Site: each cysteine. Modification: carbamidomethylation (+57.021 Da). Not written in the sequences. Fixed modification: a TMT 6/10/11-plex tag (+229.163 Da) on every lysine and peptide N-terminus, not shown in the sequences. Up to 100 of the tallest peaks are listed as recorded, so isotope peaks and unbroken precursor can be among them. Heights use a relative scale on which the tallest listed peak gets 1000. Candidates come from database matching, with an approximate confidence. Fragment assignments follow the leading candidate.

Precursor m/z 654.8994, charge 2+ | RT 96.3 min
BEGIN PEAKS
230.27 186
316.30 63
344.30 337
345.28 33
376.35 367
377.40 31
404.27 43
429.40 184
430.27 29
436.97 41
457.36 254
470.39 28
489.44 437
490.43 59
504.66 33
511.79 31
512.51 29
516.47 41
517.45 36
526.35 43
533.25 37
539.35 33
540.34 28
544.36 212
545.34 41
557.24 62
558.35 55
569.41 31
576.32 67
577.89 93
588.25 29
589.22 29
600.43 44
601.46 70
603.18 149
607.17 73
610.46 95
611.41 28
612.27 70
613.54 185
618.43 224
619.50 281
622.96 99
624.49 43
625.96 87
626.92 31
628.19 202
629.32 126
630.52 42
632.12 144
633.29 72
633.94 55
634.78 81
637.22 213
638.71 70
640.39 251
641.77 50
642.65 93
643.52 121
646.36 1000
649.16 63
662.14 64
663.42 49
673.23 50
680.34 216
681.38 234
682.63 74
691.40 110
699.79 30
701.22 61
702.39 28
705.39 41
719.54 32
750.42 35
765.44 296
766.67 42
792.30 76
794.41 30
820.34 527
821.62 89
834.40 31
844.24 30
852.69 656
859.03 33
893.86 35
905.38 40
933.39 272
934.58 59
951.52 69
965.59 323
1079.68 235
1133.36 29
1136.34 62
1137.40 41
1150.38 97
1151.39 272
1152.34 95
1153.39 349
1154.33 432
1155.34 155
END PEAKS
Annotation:
* 316.30 = a1
* 344.30 = b1
* 376.35 = y1
* 377.40 = y1 13C
* 429.40 = a2
* 457.36 = b2
* 489.44 = y2
* 490.43 = y2 13C
* 516.47 = a3
* 526.35 = b3-H2O
* 544.36 = b3
* 545.34 = b3 13C
* 600.43 = y3-H2O
* 601.46 = y3-NH3
* 618.43 = y3
* 646.36 = p-H2O^2
* 663.42 = a4
* 691.40 = b4
* 765.44 = y4
* 820.34 = b5
* 852.69 = y5
* 965.59 = y6
Potential peptides:
  NLSFEIK - very strong
Chemical formula: C55[13C]8H103N11[15N]2O16
Explained intensity: 43%
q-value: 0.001
Precursor neutral mass: 1307.784 Da
Residues the ladder does not order: none

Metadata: The biological source of the sample is Homo sapiens. The study tests whether modulating Wnt signalling (WNT3A, WNT4, WNT5A, WNT5B, WNT5A plus WNT5B, or the tankyrase inhibitor G007-LK) helps hiPSC-derived stage 7 insulin-producing cells mature toward adult human islets. Cells from three hiPSC lines at stages S6, S7 day 7, S7 day 14 and Wnt-modulated S7 cells, together with pooled adult human islets, were compared by TMT 11-plex global proteomics. Each LC-MS run is one basic-pH fraction of a multiplexed pool, so each run holds all conditions. The sample: run type: fraction series; material: hiPSC-derived pancreatic endocrine cells and adult pancreatic islets (mixed in TMT pool); extract: basic pH reversed-phase peptide fraction. Proteins were proteolysed with trypsin. Fragmentation: CID; instrument: Orbitrap Fusion. Fragment tolerance: 0.5 m/z.